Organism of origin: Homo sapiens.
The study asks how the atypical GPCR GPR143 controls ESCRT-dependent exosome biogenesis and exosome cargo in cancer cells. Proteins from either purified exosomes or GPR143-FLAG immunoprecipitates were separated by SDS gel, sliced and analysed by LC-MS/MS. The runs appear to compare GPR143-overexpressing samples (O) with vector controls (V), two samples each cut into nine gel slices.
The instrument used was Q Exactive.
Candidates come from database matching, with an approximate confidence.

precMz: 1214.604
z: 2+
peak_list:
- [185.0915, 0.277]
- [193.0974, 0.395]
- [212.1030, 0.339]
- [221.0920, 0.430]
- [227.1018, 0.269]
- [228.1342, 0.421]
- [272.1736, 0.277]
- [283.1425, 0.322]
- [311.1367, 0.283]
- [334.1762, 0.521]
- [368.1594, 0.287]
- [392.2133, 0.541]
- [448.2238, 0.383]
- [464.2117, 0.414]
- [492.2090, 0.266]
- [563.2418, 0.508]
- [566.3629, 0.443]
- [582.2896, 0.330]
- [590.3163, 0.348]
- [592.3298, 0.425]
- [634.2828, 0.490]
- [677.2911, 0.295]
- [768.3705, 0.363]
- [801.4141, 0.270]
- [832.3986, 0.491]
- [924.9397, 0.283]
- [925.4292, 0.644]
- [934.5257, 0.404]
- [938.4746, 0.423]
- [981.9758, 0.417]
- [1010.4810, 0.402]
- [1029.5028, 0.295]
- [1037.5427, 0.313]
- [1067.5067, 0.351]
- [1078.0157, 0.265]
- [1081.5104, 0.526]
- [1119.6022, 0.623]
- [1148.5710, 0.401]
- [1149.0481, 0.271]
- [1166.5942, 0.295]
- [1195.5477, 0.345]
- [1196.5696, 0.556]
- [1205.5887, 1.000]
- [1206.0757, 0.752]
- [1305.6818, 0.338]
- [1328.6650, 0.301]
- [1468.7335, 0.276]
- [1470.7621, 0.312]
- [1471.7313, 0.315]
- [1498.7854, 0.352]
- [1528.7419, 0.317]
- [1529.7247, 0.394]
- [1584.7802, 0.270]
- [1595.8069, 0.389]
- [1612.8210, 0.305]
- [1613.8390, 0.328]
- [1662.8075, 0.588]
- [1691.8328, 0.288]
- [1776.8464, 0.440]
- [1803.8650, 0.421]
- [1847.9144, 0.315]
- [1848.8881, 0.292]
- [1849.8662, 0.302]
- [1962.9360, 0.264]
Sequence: none found
Precursor neutral mass: 2427.193 Da